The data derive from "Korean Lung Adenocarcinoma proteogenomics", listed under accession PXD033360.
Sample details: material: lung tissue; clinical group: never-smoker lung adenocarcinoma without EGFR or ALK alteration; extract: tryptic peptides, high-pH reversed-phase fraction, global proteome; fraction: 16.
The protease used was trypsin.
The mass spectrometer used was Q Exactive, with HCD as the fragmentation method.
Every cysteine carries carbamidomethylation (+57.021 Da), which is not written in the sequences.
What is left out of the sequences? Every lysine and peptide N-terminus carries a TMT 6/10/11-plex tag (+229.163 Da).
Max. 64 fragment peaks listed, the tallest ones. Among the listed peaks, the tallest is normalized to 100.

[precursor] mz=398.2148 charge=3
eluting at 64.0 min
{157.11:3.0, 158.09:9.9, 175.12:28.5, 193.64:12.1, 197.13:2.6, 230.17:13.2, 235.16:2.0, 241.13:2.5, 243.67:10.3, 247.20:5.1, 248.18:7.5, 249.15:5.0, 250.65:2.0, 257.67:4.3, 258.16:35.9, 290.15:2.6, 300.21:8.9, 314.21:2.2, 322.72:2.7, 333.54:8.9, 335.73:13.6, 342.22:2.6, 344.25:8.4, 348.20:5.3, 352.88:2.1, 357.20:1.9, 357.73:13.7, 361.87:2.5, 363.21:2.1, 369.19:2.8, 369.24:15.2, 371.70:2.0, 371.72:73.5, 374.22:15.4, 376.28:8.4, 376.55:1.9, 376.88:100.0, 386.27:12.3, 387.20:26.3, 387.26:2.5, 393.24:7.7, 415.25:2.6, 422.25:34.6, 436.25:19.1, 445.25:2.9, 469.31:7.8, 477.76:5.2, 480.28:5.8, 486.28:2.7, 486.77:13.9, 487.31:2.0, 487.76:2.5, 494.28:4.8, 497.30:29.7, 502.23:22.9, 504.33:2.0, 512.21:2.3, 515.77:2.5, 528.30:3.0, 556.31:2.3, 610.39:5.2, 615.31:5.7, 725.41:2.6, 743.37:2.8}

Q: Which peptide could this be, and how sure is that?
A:
  RQLDEM(ox)R - very strong

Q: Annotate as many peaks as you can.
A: 175.12 = y1, 386.27 = b1, 193.64 = b1++, 257.67 = b2++, 314.21 = b3++, 371.72 = b4++, 436.25 = b5++, 157.11 = y1-H2O, 158.09 = y1-NH3, 258.16 = y2-CH4SO, 387.20 = y3-CH4SO, 502.23 = y4-CH4SO, 615.31 = y5-CH4SO, 743.37 = y6-CH4SO, 497.30 = b2-NH3, 249.15 = b2-NH3++, 610.39 = b3-NH3, 725.41 = b4-NH3, 363.21 = b4-NH3++, 376.88 = precursor-CH4SO+++, 230.17 = whole tag

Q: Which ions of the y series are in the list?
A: y1.